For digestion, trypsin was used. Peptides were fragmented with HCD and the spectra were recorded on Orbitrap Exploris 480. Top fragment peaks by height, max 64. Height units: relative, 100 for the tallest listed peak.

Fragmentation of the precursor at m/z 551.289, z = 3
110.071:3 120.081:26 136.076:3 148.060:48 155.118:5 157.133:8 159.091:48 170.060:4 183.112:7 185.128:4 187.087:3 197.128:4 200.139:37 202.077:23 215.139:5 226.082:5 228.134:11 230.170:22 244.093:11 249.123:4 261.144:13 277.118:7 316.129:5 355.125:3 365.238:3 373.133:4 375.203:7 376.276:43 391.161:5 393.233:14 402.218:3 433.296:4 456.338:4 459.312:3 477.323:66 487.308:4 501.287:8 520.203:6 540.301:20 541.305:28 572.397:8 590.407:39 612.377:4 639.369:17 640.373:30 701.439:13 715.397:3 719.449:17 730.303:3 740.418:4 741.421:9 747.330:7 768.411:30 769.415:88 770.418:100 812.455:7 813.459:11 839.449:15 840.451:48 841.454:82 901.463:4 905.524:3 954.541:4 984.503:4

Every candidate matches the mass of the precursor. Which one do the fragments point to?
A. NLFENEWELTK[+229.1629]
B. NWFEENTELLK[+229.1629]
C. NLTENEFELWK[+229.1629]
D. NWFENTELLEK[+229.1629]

Answer: A
Series b and y, matched ions: 9 for A, 2 for B, 3 for C and 2 for D.

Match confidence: 0.99
Peak annotations: immonium F = 120.081, immonium W = 159.091, a2 = 200.139, b2 = 228.134, intact tag = 230.170, int. ENE-H2O = 355.125, int. ENE = 373.133, b3 = 375.203, y1 = 376.276, int. FEN = 391.161, y2-H2O = 459.312, y2 = 477.323, int. FENE = 520.203, y3-H2O = 572.397, y3 = 590.407, y4-H2O = 701.439, y4 = 719.449, b6-NH3 = 730.303, b6 = 747.330, y10^2 = 769.415, y5 = 905.524